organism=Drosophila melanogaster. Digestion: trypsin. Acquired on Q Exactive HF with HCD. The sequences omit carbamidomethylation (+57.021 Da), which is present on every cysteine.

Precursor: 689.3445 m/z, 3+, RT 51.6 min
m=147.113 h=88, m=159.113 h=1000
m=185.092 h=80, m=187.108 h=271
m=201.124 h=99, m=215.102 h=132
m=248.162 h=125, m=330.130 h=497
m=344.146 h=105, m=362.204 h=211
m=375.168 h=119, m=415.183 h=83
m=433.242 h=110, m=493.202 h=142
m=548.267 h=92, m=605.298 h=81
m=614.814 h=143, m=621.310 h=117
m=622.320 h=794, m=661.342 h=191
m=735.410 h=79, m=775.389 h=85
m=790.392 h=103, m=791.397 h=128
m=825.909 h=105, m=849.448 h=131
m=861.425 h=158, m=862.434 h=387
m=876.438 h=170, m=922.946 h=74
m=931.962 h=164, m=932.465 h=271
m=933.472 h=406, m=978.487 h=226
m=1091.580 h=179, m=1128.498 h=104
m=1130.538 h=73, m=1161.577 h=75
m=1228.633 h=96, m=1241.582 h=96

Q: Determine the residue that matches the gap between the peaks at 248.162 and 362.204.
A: It works out to 114.042, which fits asparagine (N) (residue mass 114.043).

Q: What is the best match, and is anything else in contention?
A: SVQTTSFSHIENLPYNTK (prob. 99%)

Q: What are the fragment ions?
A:
147.113 → y1
248.162 → y2
362.204 → y3
622.320 → y5
735.410 → y6
849.448 → y7
978.487 → y8
1091.580 → y9
1228.633 → y10
614.814 → y10++
775.389 → y13++
825.909 → y14++
876.438 → y15++
187.108 → b2
605.298 → y5-NH3
931.962 → y16-NH3++
159.113 → a2
375.168 → internal-PYN
Likely also present: VDDLAAELDASQK (2+, m/z 687.84): b2 215.102, b3 330.130, y4 433.242, y5 548.267, y7 790.392, y9 932.465